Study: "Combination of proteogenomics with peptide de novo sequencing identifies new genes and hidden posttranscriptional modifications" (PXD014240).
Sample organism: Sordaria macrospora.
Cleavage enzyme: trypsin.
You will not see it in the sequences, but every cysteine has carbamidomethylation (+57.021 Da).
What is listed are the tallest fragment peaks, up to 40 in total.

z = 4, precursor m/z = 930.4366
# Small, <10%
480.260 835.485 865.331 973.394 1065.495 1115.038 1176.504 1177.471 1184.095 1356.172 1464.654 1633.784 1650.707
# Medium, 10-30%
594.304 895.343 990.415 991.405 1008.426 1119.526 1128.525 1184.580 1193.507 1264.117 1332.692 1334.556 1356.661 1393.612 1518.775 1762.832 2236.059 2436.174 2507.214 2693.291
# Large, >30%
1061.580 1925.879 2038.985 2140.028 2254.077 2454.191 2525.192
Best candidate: FANGTSSDDLWASINTIYEDADRDPELKNWFK
Conf.: 99%
Bonds covered: 17 of 31
Organism: Sordaria macrospora
Observed mass: 3717.717 Da
Fragment matches: [(2454.19, "y20"), (2254.08, "y18"), (2525.19, "y21"), (1925.88, "y15"), (1061.58, "y8"), (2140.03, "y17"), (2038.99, "y16"), (2436.17, "y20-H2O"), (2507.21, "y21-H2O"), (2236.06, "y18-H2O"), (1008.43, "b10"), (895.34, "b9"), (2693.29, "y22-H2O"), (1762.83, "y14"), (594.30, "y4"), (1334.56, "b13-H2O"), (1332.69, "y10"), (991.41, "b10-NH3"), (990.42, "b10-H2O"), (1518.78, "y12"), (1633.78, "y13"), (1356.17, "y22++"), (1184.10, "y19++"), (835.49, "y6"), (480.26, "y3"), (1176.50, "b11-H2O"), (1177.47, "b11-NH3")]